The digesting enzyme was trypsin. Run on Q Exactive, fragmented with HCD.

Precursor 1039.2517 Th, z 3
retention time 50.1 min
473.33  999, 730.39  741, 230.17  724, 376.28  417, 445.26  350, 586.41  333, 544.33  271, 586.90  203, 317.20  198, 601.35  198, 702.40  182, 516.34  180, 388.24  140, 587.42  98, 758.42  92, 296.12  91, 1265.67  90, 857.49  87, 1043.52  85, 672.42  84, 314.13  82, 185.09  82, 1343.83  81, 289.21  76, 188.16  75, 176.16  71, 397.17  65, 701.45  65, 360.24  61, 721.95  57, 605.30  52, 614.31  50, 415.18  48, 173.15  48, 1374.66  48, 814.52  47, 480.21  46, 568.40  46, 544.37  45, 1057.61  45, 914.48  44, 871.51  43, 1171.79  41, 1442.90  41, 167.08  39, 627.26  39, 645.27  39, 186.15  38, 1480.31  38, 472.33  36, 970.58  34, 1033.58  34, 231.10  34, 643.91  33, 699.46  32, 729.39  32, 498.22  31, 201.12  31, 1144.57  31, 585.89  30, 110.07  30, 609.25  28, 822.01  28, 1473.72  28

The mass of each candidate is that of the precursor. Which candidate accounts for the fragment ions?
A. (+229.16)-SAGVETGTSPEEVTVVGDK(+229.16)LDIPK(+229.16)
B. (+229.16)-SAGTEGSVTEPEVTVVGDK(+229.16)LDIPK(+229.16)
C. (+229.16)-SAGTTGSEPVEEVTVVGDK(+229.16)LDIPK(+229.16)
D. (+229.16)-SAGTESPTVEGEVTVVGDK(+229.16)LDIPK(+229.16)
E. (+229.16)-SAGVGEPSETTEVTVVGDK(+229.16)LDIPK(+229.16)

Answer: E

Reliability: very strong
Fragment ions: 376.28 y1, 473.33 y2, 586.41 y3, 701.45 y4, 814.52 y5, 1171.79 y6, 643.91 y7++, 1343.83 y8, 672.42 y8++, 1442.90 y9, 721.95 y9++, 822.01 y11++, 317.20 b1, 388.24 b2, 445.26 b3, 544.33 b4, 601.35 b5, 730.39 b6, 914.48 b8, 1043.52 b9, 1144.57 b10, 1374.66 b12, 1473.72 b13, 1265.67 b21++, 568.40 y3-H2O, 289.21 a1, 360.24 a2, 516.34 a4, 702.40 a6, 1033.58 p-NH3+++, 167.08 PS-H2O internal, 185.09 PS internal, 201.12 VT internal, 231.10 ET internal, 296.12 EPS-H2O internal, 314.13 EPS internal, 415.18 PSET internal, 645.27 PSETTE internal, 699.46 K(+229.16)LDI internal, 230.17 tag ion